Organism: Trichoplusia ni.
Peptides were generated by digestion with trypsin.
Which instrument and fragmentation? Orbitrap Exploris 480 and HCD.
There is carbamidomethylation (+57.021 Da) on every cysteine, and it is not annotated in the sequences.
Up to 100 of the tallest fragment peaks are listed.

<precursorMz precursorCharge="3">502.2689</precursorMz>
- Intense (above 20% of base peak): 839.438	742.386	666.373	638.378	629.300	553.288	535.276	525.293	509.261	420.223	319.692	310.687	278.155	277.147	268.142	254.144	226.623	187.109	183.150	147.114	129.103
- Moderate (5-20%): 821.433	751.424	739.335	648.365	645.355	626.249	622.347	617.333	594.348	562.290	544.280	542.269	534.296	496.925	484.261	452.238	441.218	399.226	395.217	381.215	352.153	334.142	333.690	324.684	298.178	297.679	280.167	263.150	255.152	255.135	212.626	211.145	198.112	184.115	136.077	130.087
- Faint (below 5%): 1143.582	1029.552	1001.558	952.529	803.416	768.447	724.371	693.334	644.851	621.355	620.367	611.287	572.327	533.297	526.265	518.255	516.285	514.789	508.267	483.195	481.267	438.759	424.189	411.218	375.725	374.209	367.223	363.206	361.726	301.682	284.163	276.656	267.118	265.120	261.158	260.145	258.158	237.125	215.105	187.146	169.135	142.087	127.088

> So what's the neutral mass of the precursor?
Evaluating 3 × (m/z − 1.00728) gives 1503.785 Da.

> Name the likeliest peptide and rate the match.
* RTHGTIPLSTYMK, probability 99%

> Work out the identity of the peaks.
147.114 = y1, 278.155 = y2, 441.218 = y3, 542.269 = y4, 629.300 = y5, 742.386 = y6, 839.438 = y7, 420.223 = y7 2+, 952.529 = y8, 258.158 = b2, 395.217 = b3, 198.112 = b3 2+, 452.238 = b4, 226.623 = b4 2+, 553.288 = b5, 277.147 = b5 2+, 666.373 = b6, 333.690 = b6 2+, 438.759 = b8 2+, 129.103 = y1-H2O, 130.087 = y1-NH3, 260.145 = y2-H2O, 424.189 = y3-NH3, 611.287 = y5-H2O, 724.371 = y6-H2O, 821.433 = y7-H2O, 411.218 = y7-H2O 2+, 535.276 = b5-H2O, 268.142 = b5-H2O 2+, 648.365 = b6-H2O, 324.684 = b6-H2O 2+, 367.223 = a3, 525.293 = a5, 638.378 = a6, 183.150 = internal IP-CO, 211.145 = internal IP, 237.125 = internal TY-CO, 265.120 = internal TY, 280.167 = internal PLS-H2O, 298.178 = internal PLS, 334.142 = internal STY-H2O, 352.153 = internal STY, 399.226 = internal PLST, 483.195 = internal STYM, 562.290 = internal PLSTY, 693.334 = internal PLSTYM, 136.077 = imm Y

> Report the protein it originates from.
Large ribosomal subunit protein eL21 (LOC113508567, A0A7E5X4C0), residues 20 to 32.

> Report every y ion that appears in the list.
y1, y2, y3, y4, y5, y6, y7 and y8.